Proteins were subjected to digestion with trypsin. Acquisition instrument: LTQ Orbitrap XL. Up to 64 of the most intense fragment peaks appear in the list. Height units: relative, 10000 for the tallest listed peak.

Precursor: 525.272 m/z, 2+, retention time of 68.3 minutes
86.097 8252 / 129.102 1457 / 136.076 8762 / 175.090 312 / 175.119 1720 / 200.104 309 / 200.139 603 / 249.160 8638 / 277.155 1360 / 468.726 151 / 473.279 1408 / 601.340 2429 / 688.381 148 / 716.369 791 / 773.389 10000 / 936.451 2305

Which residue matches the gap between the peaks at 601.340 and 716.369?
For a gap of 115.029, the match is aspartate (D), with residue mass 115.027.

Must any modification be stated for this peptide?
Nope.

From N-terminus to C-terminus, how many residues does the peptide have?
9 residues in total.

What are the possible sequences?
LYGDQGLQR (99%)

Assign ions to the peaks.
imm L/I: 86.097
imm Y: 136.076
y1: 175.119
a2: 249.160
b2: 277.155
y8^2: 468.726
y4: 473.279
y5: 601.340
y6: 716.369
y7: 773.389
y8: 936.451

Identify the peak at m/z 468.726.
The ion y8^2 accounts for m/z 468.726: the last 8 residues (YGDQGLQR), charge 2+.

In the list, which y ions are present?
y1, y4, y5, y6, y7 and y8.

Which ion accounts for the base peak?
What appears at m/z 773.389 is y7, namely the last 7 residues (GDQGLQR), charge 1+.

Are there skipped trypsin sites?
It has none.